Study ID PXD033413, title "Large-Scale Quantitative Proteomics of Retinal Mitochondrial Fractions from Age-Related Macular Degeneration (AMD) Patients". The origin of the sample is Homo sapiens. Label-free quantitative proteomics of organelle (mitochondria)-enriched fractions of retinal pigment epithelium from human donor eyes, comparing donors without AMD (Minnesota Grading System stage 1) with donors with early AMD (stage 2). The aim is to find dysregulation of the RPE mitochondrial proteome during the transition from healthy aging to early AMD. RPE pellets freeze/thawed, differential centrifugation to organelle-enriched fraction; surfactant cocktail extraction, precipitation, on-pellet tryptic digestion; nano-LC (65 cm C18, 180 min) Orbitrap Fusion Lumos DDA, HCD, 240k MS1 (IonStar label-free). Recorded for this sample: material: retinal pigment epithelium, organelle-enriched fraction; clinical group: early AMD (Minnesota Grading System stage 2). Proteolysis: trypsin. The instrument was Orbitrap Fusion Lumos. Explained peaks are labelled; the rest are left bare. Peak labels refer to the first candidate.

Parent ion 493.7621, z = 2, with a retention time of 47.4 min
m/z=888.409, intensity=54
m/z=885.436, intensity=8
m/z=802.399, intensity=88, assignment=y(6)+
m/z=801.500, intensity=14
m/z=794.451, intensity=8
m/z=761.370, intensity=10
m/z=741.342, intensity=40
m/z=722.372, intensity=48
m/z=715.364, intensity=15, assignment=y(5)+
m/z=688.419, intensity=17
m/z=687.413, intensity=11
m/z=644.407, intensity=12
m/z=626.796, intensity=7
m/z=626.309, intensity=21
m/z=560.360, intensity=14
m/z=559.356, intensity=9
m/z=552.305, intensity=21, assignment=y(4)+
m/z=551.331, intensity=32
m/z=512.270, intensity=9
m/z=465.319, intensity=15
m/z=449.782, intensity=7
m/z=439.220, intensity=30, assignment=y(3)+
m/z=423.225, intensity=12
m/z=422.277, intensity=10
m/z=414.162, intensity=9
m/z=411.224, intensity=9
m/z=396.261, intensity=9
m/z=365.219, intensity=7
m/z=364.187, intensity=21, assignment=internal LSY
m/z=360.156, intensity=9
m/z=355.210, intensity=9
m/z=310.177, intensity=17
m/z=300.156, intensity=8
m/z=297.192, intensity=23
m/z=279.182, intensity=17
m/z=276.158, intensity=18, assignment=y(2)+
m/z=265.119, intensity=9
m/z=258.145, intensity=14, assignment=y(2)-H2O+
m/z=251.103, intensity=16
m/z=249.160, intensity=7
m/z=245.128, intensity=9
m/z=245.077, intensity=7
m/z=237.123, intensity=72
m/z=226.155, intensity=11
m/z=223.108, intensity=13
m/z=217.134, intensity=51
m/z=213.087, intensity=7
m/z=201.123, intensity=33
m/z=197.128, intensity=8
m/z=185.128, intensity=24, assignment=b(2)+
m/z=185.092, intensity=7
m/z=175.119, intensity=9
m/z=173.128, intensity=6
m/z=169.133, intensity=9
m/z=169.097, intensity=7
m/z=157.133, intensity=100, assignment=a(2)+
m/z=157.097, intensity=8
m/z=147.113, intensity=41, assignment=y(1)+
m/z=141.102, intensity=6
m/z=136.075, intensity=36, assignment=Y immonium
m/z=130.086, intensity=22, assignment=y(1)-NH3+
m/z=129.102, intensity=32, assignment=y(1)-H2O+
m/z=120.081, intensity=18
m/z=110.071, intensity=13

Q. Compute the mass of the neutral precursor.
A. In daltons, 985.510, from (m/z − 1.00728) × 2.

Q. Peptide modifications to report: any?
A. No modifications to list.

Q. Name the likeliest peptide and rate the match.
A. ALSYLYEK - 99%

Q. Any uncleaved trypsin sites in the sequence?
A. None present.

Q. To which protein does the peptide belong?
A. Kynurenine--oxoglutarate transaminase 3 (KYAT3, Q6YP21), residues 109 to 116.

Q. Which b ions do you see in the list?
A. b2.

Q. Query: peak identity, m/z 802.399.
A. m/z 802.399 is labelled y(6)+, which refers to the last 6 residues (SYLYEK), charge 1+.